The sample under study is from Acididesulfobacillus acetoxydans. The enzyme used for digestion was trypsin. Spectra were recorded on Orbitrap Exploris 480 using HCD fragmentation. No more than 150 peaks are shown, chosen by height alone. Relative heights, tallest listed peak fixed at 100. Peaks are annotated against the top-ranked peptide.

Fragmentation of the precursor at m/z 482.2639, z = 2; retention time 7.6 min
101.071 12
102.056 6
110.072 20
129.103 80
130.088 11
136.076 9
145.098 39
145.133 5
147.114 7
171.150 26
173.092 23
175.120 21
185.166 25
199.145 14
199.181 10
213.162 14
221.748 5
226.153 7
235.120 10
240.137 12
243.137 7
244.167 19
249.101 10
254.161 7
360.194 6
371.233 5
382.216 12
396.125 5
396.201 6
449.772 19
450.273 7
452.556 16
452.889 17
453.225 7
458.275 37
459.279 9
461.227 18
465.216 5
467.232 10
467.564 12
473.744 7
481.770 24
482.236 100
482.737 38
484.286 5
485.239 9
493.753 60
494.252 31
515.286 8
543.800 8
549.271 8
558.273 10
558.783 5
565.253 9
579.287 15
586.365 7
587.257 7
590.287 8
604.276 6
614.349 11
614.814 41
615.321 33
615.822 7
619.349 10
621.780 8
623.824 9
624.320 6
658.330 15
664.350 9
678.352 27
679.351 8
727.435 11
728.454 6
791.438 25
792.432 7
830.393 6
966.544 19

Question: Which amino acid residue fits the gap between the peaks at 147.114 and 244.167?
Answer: For a gap of 97.053, the match is proline (P), with residue mass 97.053.

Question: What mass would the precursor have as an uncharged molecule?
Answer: With 1.00728 as the proton mass, (m/z − 1.00728) × 2 = 962.513 Da.

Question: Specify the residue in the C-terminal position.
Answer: Lysine [K].

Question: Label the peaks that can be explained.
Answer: y_1 +K 147.114 | y_2 +P 244.167 | y_5 +M[Oxidation]ST 579.287 | y_6 +V 678.352 | y_7 +I 791.438 | b_2 +TA 173.092 | y_1-H2O 129.103 | y_1-NH3 130.088 | y_5-CH4SO 515.286 | y_7-CH4SO 727.435 | a_2 145.098 | prec-NH3^2 473.744 | y_6+i 679.351

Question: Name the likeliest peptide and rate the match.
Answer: TAIVM[Oxidation]STPK
Confidence: 99%